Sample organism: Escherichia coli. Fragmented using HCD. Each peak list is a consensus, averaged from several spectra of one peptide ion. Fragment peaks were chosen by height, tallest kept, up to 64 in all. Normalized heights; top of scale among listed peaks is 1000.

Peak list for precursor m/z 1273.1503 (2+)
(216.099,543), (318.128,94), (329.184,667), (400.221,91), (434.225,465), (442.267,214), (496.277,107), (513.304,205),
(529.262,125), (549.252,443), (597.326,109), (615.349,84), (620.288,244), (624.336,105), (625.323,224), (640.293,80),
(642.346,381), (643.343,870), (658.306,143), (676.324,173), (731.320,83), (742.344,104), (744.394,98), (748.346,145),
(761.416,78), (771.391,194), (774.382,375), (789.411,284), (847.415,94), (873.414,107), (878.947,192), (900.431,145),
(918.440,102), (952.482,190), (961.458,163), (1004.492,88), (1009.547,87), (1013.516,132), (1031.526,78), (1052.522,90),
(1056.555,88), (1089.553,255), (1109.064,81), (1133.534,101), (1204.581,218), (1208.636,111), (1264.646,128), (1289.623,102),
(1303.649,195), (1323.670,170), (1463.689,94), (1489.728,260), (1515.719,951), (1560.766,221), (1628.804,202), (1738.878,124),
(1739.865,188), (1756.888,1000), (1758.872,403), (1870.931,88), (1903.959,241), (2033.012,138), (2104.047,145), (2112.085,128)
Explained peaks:
* 1756.888 = y16
* 329.184 = b3
* 216.099 = b2
* 434.225 = y4
* 549.252 = y5
* 642.346 = b6
* 789.411 = b7
* 1489.728 = y13
* 1089.553 = y10
* 620.288 = y6
* 1903.959 = y17
* 625.323 = b6-NH3
* 1560.766 = y14
* 1204.581 = y11
* 442.267 = b4
* 513.304 = b5
* 1303.649 = y12
* 878.947 = y16++
* 952.482 = y17++
* 1739.865 = y16-NH3
* 961.458 = y9
* 2104.047 = y19
* 748.346 = y7
* 2033.012 = y18
* 1264.646 = p-NH3++
* 2112.085 = b19
* 1738.878 = y16-H2O
* 496.277 = b5-NH3
* 624.336 = b6-H2O
* 847.415 = y8
* 1052.522 = y19++
* 731.320 = y7-NH3
* 1109.064 = y20++
* 761.416 = a7
Candidate: TNILAEFPVAWVDKNVQAN(deam)GTEK (0.99)
Elemental formula: C114H177N29O37
Monoisotopic mass: 2544.2860 Da
Share of listed intensity explained: 60%
Cleavages seen: 17 of 22
Organism: Escherichia coli
Residues whose order the peaks leave open: T1-N2, P8-V9, G20-K23